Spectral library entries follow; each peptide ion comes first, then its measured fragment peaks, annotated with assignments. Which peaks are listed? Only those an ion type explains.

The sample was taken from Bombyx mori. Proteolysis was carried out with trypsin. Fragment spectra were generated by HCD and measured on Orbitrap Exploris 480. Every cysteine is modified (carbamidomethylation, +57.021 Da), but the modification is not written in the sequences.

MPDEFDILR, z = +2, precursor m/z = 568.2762
120.08	36	immonium F
175.12	31	y1
185.09	14	int. PD-CO
201.11	8	a2
213.09	31	int. PD
245.08	6	int. DE
271.18	5	y2-NH3
288.20	8	y2
342.13	16	int. PDE
344.13	8	b3
401.29	32	y3
502.76	44	y8(2+)
516.32	20	y4
604.23	8	int. PDEFD
663.39	34	y5
774.42	8	y6-H2O
792.43	56	y6
907.45	100	y7
1004.51	70	y8
Probability correct: 99%

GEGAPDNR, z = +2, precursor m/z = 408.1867
112.09	31	immonium R-NH3
159.08	34	a2
175.12	100	y1
187.07	33	b2
240.10	18	int. EGA-H2O
244.09	32	b3
251.12	18	y4(2+)
258.11	17	int. EGA
289.16	43	y2
501.24	49	y4
629.30	43	y6
Probability correct: 98%

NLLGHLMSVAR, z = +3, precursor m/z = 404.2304
158.09	6	y1-NH3
167.09	16	int. GH-CO
175.12	36	y1
195.09	55	int. GH
200.14	95	a2
223.16	11	int. HL-CO
228.13	10	b2
229.13	11	y2-NH3
246.16	18	y2
251.15	12	int. HL
308.17	45	int. LGH
345.23	13	y3
407.22	41	y7(2+)
421.26	6	int. LLGH
432.26	70	y4
435.74	46	y8(2+)
492.28	15	y9(2+)
563.30	94	y5
676.38	100	y6
870.47	11	y8
Probability correct: 99%

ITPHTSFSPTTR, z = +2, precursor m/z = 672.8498
175.12	18	y1
187.14	13	a2
207.12	15	int. PH-CO
215.14	8	b2
235.12	93	int. PH
239.11	9	int. HT
336.17	10	int. TPH
474.27	7	y4
508.25	41	y9-H2O(2+)
517.26	45	y9(2+)
556.78	43	y10-H2O(2+)
561.30	10	y5
565.78	58	y10(2+)
616.31	5	y11(2+)
663.85	9	parent-H2O(2+)
708.37	13	y6
795.40	47	y7
878.44	24	y8-H2O
896.45	100	y8
1033.51	19	y9
1130.56	29	y10
Probability correct: 99%